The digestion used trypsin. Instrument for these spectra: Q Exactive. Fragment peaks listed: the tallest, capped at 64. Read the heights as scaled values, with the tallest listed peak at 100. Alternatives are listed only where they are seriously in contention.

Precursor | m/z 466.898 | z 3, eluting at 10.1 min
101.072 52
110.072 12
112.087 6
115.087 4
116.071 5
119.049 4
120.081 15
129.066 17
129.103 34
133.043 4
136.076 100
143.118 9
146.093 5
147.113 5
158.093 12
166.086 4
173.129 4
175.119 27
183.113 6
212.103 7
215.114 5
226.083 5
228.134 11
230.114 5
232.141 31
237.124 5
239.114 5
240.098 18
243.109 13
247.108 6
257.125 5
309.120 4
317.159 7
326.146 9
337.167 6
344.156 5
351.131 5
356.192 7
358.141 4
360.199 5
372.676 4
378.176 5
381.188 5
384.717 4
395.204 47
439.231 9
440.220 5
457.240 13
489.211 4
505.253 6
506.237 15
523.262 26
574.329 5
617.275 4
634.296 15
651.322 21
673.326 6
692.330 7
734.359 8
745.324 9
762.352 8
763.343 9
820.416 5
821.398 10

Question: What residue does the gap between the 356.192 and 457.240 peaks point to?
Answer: Delta = 101.048; match: threonine (T) (residue mass 101.048).

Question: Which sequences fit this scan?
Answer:
* INQTYQQQYGR	confident, 99%

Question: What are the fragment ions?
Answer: 101.072 immonium Q, 112.087 immonium R-NH3, 136.076 immonium Y, 158.093 y1-NH3, 175.119 y1, 212.103 internal-QT-H2O, 215.114 y2-NH3, 228.134 b2, 230.114 internal-QT, 232.141 y2, 243.109 internal-NQ, 257.125 internal-QQ, 326.146 internal-NQT-H2O, 344.156 internal-NQT, 356.192 b3, 378.176 y3-NH3, 395.204 y3, 439.231 b4-H2O, 457.240 b4, 505.253 y4-H2O, 506.237 y4-NH3, 523.262 y4, 634.296 y5-NH3, 651.322 y5, 762.352 y6-NH3

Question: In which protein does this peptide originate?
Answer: Annexin A4 (Anxa4, P97429), residues 124 to 134.